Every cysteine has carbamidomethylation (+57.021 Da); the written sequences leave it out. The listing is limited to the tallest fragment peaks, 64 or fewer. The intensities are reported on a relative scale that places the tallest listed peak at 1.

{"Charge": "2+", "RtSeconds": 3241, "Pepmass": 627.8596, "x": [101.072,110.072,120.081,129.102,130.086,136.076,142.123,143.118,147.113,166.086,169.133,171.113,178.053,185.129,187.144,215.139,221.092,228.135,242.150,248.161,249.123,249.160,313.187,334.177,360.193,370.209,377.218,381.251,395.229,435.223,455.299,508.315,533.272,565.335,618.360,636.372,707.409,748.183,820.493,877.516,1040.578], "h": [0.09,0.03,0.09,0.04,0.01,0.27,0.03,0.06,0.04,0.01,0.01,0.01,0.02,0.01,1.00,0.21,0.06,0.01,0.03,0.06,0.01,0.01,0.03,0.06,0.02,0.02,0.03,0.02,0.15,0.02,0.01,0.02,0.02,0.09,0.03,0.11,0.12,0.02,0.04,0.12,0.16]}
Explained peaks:
- imm F, 120.081
- y1-H2O, 129.102
- y1-NH3, 130.086
- imm Y, 136.076
- internal GL-CO, 143.118
- y1, 147.113
- internal GL, 171.113
- internal LA, 185.129
- a2, 187.144
- b2, 215.139
- internal YG, 221.092
- internal GLA, 242.150
- y2, 248.161
- internal FT, 249.123
- internal GLAA, 313.187
- internal IYG, 334.177
- b3-H2O, 360.193
- y3-H2O, 377.218
- y3, 395.229
- b4, 435.223
- y4, 508.315
- y5, 565.335
- y6-H2O, 618.360
- y6, 636.372
- y7, 707.409
- y8, 820.493
- y9, 877.516
- y10, 1040.578
Likeliest peptide: TIYGLAAGIFTK (prob. 0.99)
Matched intensity: 90% | Precursor neutral mass: 1253.705 Da | Stretches of unproven order: T1-I2

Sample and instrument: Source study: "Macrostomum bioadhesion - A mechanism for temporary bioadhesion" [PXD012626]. Sample: Macrostomum lignano. Digested with trypsin. The measurements used Q Exactive as the mass spectrometer and HCD for fragmentation.